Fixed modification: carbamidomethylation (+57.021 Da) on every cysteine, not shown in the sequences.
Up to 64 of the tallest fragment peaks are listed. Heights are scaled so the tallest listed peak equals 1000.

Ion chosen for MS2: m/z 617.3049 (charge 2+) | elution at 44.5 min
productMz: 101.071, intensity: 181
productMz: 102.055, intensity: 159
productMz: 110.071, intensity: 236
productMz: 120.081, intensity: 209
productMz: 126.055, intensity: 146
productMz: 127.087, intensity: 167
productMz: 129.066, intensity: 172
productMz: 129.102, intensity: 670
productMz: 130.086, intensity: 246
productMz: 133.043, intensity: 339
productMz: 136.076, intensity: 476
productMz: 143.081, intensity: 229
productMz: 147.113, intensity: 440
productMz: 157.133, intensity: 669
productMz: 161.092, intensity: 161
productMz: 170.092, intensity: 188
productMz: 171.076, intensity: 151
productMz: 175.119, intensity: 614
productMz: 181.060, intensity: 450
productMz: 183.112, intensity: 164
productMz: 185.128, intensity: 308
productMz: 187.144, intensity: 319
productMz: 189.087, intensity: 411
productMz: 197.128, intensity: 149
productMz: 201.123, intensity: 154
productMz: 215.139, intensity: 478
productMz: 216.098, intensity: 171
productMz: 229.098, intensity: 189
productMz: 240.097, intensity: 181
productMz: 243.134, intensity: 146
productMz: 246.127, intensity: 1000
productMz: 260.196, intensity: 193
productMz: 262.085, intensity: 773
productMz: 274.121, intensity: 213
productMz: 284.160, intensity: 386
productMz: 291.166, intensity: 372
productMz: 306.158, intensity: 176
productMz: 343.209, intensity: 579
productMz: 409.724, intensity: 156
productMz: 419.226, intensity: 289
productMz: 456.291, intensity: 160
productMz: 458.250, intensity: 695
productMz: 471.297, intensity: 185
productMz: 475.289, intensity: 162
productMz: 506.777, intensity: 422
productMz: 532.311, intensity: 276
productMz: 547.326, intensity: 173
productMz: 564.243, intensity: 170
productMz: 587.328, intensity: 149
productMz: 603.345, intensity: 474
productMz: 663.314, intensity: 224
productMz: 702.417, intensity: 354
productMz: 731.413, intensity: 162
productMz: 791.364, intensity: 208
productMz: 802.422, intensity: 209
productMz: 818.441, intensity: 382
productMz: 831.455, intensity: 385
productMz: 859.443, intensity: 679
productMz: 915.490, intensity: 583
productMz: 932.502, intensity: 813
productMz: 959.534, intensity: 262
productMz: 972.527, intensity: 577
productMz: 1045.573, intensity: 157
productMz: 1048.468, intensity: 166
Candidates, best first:
* NM[Oxidation]LGSQMLPAR: 99%
Elemental formula: C50H88N16O16S2; Calculated monoisotopic mass: 1232.6006 Da; Precursor error: -4.3 ppm; Explained intensity: 19%; Bond coverage: 7 of 10; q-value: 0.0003; Protein match: WD repeat-containing protein 18 (Wdr18, Q4VBE8); Protein positions: 390-400; Observed mass: 1232.595 Da; Order taken from the database: N1-M2, S5-Q6, P9-A10
Fragment assignments:
262.085 → b2
859.443 → y8
175.119 → y1
343.209 → y3
972.527 → y9
802.422 → y7
101.071 → imm. Q
456.291 → y4
587.328 → y5

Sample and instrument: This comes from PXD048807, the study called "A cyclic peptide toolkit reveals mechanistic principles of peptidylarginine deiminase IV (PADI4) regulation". The sample material stems from Mus musculus. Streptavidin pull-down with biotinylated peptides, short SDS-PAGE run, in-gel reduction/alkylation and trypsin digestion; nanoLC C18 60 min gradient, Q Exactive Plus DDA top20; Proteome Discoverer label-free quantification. Experimental condition: strain: E14 mouse embryonic stem cells; material: cell lysate; genotype: stable expression of human PADI4; extract: cyclic peptide pull-down. The sample was digested using trypsin. Fragmentation method: HCD.